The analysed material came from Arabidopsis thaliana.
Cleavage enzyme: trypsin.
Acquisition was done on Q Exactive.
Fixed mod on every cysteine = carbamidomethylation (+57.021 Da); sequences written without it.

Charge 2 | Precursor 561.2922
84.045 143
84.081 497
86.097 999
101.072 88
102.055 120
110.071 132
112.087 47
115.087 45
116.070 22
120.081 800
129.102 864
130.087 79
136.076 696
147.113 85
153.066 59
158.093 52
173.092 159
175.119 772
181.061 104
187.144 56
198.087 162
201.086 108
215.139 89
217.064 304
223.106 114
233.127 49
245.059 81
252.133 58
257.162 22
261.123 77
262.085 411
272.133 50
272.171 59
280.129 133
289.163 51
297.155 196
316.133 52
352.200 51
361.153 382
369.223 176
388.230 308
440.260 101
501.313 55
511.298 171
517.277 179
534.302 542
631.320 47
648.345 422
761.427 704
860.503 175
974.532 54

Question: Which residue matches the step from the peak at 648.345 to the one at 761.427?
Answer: Gap of 113.082 observed, consistent with residue mass 113.084 for leucine or isoleucine (L/I).

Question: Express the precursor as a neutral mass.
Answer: 1120.570 Da, i.e. (m/z − 1.00728) × 2.

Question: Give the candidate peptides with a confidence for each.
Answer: M[Oxidation]NVLNPYVR
ID confidence: very high
Next best: n/a

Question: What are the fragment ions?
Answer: 86.097 -> Imm-L/I; 112.087 -> Imm-R-17; 136.076 -> Imm-Y; 158.093 -> y1-17; 175.119 -> y1; 198.087 -> b2-64; 233.127 -> PY-28 internal; 245.059 -> b2-17; 257.162 -> y2-17; 261.123 -> PY internal; 262.085 -> b2; 297.155 -> b3-64; 361.153 -> b3; 517.277 -> y4-17; 534.302 -> y4; 631.320 -> y5-17; 648.345 -> y5; 761.427 -> y6; 860.503 -> y7; 974.532 -> y8

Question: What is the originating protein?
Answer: Protein VAC14 homolog (VAC14, Q9ZU97), residues 182 to 190 (shared; other genes: 3).